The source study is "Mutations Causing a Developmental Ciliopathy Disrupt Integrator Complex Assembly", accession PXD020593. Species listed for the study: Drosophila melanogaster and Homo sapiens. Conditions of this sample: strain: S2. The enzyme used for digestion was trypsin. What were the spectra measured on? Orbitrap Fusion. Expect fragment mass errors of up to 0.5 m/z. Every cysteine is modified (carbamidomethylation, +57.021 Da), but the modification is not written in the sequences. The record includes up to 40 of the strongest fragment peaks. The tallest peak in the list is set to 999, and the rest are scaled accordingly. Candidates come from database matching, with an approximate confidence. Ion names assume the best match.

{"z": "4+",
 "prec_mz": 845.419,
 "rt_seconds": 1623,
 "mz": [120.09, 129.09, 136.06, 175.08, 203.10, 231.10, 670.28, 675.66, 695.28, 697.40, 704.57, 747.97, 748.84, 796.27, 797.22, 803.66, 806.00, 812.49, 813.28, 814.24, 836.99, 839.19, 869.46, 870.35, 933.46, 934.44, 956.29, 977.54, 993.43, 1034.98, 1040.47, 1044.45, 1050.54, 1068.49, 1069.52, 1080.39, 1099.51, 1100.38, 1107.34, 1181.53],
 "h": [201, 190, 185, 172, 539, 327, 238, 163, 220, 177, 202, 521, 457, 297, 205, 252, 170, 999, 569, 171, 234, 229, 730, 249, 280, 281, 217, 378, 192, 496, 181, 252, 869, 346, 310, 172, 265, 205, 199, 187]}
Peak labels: y1 = 175.08, y6 = 695.28, y7 = 796.27, y8 = 933.46, y10 = 1107.34, y16^2 = 869.46, y18^2 = 977.54, y19^2 = 1034.98, y20^2 = 1099.51, y27^3 = 993.43, b6 = 670.28, b10 = 1068.49, b11 = 1181.53, a2 = 203.10, b2 or y4^2 = 231.10, b15-H2O^2 or y15^2 = 812.49, b10-H2O or y29^3 = 1050.54, F immonium = 120.09
Top candidate: MVGLLRPSTIIEDSELESSDVSSHTSFQSAR (very strong)
Formula: C142H232N40O53S
Calculated monoisotopic mass: 3377.6409 Da
Bond coverage: 12 of 30
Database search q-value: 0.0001
Observed mass: 3377.647 Da